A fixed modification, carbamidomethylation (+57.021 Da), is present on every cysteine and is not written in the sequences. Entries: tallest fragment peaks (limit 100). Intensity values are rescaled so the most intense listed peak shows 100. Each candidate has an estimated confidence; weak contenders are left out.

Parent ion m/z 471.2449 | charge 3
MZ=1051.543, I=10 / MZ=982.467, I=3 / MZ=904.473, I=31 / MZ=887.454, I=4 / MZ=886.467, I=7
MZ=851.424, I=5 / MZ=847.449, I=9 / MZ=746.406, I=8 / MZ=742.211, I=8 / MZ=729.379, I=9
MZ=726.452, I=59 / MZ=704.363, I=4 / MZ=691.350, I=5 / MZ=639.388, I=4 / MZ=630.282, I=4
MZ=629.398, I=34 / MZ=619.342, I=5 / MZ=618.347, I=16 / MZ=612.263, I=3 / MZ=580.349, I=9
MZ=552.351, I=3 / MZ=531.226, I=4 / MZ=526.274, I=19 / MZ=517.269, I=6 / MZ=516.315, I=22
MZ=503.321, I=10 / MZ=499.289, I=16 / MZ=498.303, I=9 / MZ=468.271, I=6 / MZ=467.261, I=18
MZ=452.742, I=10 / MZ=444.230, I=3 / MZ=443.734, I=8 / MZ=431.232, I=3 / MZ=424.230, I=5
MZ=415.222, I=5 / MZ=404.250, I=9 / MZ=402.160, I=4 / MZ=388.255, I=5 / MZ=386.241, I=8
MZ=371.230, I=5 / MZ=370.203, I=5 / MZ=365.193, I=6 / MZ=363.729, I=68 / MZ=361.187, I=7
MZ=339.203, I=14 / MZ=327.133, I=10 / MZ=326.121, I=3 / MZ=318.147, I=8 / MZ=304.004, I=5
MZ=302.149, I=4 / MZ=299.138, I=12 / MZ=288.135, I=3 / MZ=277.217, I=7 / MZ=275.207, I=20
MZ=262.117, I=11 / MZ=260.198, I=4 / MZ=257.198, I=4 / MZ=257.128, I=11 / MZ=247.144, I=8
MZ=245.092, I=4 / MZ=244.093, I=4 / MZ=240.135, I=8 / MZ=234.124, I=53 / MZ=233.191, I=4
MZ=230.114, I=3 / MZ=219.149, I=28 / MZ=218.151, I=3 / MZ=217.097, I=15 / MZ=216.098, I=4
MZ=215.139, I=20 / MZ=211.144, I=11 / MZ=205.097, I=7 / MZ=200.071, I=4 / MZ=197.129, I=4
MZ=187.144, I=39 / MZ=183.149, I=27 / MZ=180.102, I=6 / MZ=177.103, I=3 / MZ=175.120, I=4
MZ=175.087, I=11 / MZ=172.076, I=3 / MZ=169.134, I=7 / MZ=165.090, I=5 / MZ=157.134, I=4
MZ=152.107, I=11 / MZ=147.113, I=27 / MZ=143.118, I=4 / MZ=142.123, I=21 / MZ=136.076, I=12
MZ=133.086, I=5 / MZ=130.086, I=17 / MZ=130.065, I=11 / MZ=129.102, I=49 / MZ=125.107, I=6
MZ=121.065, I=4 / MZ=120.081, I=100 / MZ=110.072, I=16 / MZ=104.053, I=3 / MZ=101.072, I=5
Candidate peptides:
  NFVFGTQDVEKK	99%
Molecular formula: C64H98N16O20 | Monoisotopic mass: 1410.7143 Da | Precursor mass error: -1.0 ppm | Bonds covered: 10 of 11 | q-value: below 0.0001 | Organism: Helicobacter cinaedi | Residues whose order the peaks leave open: N1-F2
Peaks accounted for:
- 147.11: y1 +K
- 275.21: y2 +K
- 404.25: y3 +E
- 503.32: y4 +V
- 618.35: y5 +D
- 746.41: y6 +Q
- 847.45: y7 +T
- 424.23: y7(2+)
- 904.47: y8 +G
- 452.74: y8(2+)
- 1051.54: y9 +F
- 526.27: y9(2+)
- 262.12: b2 +NF
- 361.19: b3 +V
- 129.10: y1-H2O
- 130.09: y1-NH3
- 257.20: y2-H2O
- 386.24: y3-H2O
- 729.38: y6-NH3
- 365.19: y6-NH3(2+)
- 415.22: y7-H2O(2+)
- 886.47: y8-H2O
- 887.45: y8-NH3
- 443.73: y8-H2O(2+)
- 444.23: y8-NH3(2+)
- 517.27: y9-H2O(2+)
- 245.09: b2-NH3
- 234.12: a2
- 402.16: int GTQD
- 101.07: immonium Q
- 120.08: immonium F
Apparently also in the isolation window: LTPLQQLK (2+), giving b2 215.14, y2 260.20, y3 388.26, y4 516.32, y5 629.40, y6 726.45

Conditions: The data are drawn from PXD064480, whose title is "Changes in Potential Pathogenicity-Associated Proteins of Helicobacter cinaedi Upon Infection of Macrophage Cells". The material is from Helicobacter cinaedi CCUG 18818 = ATCC BAA-847. Conditions of this sample: strain: ATCC BAA-847. The digestion used trypsin. Data acquired on Q Exactive HF.